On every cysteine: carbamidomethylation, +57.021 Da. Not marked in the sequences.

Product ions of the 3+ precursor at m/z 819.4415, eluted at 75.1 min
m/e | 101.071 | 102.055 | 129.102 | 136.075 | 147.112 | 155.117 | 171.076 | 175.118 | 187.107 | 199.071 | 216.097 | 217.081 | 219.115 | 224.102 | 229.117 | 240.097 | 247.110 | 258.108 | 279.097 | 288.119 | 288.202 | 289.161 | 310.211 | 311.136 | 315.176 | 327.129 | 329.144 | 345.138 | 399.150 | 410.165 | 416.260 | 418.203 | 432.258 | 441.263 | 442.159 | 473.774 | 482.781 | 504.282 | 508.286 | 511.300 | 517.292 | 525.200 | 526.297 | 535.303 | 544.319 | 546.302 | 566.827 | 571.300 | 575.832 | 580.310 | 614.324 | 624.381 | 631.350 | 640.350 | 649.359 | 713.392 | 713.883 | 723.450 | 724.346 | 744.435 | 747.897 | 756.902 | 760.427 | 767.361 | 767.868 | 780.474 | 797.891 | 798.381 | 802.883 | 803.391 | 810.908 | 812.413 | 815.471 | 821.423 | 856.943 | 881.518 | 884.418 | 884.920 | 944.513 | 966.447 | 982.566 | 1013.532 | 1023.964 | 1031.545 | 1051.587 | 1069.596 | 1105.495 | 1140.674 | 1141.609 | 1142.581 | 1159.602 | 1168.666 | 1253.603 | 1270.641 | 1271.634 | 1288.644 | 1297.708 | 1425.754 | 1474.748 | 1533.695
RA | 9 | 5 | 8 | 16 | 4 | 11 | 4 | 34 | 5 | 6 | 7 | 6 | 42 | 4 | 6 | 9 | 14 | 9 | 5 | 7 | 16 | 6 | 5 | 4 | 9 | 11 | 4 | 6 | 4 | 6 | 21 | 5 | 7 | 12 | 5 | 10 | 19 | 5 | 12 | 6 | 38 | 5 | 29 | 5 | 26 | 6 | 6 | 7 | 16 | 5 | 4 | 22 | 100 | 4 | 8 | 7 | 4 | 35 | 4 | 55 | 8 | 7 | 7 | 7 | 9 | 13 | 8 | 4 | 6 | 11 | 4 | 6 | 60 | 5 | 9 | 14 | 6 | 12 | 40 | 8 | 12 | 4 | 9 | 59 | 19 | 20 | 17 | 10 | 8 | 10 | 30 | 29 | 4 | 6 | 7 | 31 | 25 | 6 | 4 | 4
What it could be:
1) TGRPVLVGTTSVEQSEALSQQLR	very high
Chemical formula: C103H178N32O37 | Monoisotopic mass: 2455.3031 Da | Error: -0.2 ppm | Matched intensity: 74% | Bond coverage: 19 of 22 | Species: Marchantia polymorpha | Measured neutral mass: 2455.303 Da | Order not shown by the fragments: T1-R3, P4-V5
Peak labels:
- imm Q, 101.071
- imm E, 102.055
- y1, 175.118
- int. SV, 187.107
- int. SE-H2O, 199.071
- int. QS, 216.097
- int. SE, 217.081
- int. VE, 229.117
- int. EQ-H2O, 240.097
- int. EQ, 258.108
- int. SEA, 288.119
- y2, 288.202
- int. PVL, 310.211
- b3, 315.176
- int. EQS-H2O, 327.129
- int. EQS, 345.138
- y3, 416.260
- b9-H2O++, 432.258
- b9++, 441.263
- b10-H2O++, 482.781
- b5, 511.300
- b11-H2O++, 526.297
- b11++, 535.303
- y4, 544.319
- y10-H2O++, 571.300
- b12-H2O++, 575.832
- y10++, 580.310
- y5-NH3, 614.324
- b6, 624.381
- y5, 631.350
- b13-H2O++, 640.350
- b13++, 649.359
- b14++, 713.392
- b7, 723.450
- y6, 744.435
- b15-H2O++, 747.897
- b15++, 756.902
- b8, 780.474
- b16-H2O++, 812.413
- y7, 815.471
- b16++, 821.423
- b17++, 856.943
- b9, 881.518
- y8, 944.513
- b10, 982.566
- y9-H2O, 1013.532
- y9, 1031.545
- b11-H2O, 1051.587
- b11, 1069.596
- a12, 1140.674
- b22++, 1141.609
- y10-NH3, 1142.581
- y10, 1159.602
- b12, 1168.666
- y11-H2O, 1270.641
- y11-H2O isotope, 1271.634
- y11, 1288.644
- b13, 1297.708
- b14, 1425.754
- y13, 1474.748
Further peaks fit a co-eluting peptide: M[+15.9949]VYDYYASGAEDQWTLKENR [z=3] - b2 247.110, y2 289.161, y3 418.203, b4 525.200, y4 546.302, y6 760.427

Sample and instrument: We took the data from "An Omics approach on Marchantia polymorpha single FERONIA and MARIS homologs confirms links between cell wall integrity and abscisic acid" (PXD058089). Sample organism: Marchantia polymorpha. Digested with trypsin. Instrument used: Q Exactive Plus. Fragmentation used: HCD.